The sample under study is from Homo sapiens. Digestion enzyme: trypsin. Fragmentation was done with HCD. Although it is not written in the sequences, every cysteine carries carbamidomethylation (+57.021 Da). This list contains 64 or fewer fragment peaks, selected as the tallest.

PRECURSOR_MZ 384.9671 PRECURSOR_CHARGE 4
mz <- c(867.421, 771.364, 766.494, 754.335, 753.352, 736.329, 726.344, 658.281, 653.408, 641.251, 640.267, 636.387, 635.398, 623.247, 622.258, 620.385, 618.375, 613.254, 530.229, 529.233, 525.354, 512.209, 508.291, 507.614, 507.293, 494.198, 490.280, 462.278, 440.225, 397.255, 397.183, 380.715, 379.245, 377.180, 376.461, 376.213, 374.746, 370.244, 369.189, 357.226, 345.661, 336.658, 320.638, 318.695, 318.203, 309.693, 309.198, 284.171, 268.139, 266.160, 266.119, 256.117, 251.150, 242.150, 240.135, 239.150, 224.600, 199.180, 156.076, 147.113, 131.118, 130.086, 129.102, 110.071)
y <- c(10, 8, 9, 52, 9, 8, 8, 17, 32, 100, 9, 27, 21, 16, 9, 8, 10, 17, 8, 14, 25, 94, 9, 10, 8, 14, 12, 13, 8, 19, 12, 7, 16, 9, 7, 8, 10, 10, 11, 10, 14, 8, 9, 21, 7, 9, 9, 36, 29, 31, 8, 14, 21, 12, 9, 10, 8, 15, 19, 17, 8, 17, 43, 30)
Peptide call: QREDELIQKIHK
Assignment confidence: high
Formula: C66H113N21O21 | Precursor mass error: -1.8 ppm | Matched intensity: 69% | Backbone bonds with an ion: 8 of 11 | Protein: bMERB domain-containing protein 1 (BMERB1, Q96MC5) | Measured neutral mass: 1535.839 Da
Peak identities: immonium H (110.071) | y1-H2O (129.102) | y1-NH3 (130.086) | y1 (147.113) | int. IQ (242.150) | int. IH (251.150) | b4-H2O 2+ (256.117) | y2-H2O (266.160) | b2-NH3 (268.139) | y2 (284.171) | y5-NH3 2+ (318.695) | b5-H2O 2+ (320.638) | int. IQK (370.244) | b6-H2O 2+ (377.180) | y3-H2O (379.245) | p-NH3 4+ (380.715) | b3-NH3 (397.183) | y3 (397.255) | b4-NH3 (512.209) | y4 (525.354) | b4 (529.233) | y5-NH3 (636.387) | b5-H2O (640.267) | b5-NH3 (641.251) | y5 (653.408) | b5 (658.281) | b6-H2O (753.352) | b6-NH3 (754.335) | y6 (766.494) | b6 (771.364) | b7-NH3 (867.421)